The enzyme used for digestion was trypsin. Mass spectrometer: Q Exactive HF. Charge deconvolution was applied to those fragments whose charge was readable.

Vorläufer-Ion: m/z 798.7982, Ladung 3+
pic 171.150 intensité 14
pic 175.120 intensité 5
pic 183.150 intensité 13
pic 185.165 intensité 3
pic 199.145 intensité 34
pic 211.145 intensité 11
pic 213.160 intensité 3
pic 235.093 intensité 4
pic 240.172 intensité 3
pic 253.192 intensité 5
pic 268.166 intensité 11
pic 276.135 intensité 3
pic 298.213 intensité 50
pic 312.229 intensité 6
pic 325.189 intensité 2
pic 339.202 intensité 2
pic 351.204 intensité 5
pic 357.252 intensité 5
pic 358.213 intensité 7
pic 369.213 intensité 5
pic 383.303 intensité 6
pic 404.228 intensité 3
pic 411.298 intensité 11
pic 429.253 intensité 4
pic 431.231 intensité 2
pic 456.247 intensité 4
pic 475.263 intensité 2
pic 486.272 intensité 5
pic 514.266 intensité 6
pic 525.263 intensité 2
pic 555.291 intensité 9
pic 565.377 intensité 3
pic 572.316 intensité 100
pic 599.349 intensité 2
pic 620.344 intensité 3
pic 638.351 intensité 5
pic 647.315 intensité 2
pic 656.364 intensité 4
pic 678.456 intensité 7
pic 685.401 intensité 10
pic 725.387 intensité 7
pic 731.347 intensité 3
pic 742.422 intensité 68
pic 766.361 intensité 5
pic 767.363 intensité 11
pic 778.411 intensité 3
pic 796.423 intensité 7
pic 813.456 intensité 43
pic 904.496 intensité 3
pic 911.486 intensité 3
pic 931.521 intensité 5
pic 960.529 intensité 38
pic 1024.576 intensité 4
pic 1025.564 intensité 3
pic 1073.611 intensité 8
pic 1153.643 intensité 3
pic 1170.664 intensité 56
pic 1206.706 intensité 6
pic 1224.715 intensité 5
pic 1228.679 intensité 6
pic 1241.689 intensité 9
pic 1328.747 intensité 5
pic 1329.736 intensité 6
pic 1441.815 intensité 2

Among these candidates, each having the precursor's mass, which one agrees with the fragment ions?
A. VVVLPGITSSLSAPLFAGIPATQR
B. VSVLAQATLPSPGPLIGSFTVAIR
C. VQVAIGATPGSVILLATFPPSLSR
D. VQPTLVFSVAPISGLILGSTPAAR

Option A: VVVLPGITSSLSAPLFAGIPATQR. Series b and y, matched ions: 19 for A, 1 for B, 3 for C and 2 for D.

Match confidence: 99%
Peak identities:
572.316	y5
742.422	y7
1170.664	y11
298.213	b3
813.456	y8
960.529	y9
199.145	b2
171.150	a2
183.150	int LP-CO
211.145	int LP
268.166	int LPG
411.298	b4
685.401	y6
555.291	y5-NH3
1241.689	y12
1073.611	y10
358.213	int PLF
725.387	y7-NH3
678.456	b7
312.229	int VVL
383.303	a4
1206.706	b13-H2O
175.120	y1
369.213	int PGIT
486.272	int PLFAG
1224.715	b13
1328.747	y13
656.364	y13-NH3^2
456.247	int PGITS
429.253	int APLF
213.160	int VL
185.165	int VL-CO
276.135	int FAG
565.377	b6
404.228	y3
1153.643	y11-NH3
475.263	y4
1441.815	y14
339.202	int AGIP